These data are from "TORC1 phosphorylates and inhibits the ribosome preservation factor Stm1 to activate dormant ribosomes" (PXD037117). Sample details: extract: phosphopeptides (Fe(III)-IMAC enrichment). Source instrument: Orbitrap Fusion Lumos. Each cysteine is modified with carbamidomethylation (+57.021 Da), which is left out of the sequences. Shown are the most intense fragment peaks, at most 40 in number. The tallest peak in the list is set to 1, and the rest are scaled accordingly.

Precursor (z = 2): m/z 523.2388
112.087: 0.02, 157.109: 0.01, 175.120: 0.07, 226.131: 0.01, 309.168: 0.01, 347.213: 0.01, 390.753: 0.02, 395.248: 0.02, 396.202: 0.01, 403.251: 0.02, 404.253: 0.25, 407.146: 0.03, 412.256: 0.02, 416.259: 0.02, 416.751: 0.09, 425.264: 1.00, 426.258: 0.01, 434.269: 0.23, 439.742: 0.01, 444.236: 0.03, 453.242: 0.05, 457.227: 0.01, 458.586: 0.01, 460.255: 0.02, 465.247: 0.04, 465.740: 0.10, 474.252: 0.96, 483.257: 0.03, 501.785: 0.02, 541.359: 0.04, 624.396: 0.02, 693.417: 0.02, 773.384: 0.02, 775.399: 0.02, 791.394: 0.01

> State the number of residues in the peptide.
7 residues.

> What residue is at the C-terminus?
Arginine [R].

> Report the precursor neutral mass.
1044.463 Da. Working: subtract the proton mass 1.00728 from the m/z, then multiply by 2.

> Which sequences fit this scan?
  RT[Phospho]S[Phospho]RLPR | 0.99

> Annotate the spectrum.
474.252,p-H3PO4++
175.120,y1
541.359,y4
407.146,b3-H3PO4
773.384,b6-H3PO4
112.087,Imm-R-NH3
791.394,y6-H3PO4
157.109,y1-H2O
396.202,y6-H3PO4++

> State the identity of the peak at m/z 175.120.
The peak at m/z 175.120 comes from y1, that is, the last residue (R), charge 1+.

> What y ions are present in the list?
y1 and y4.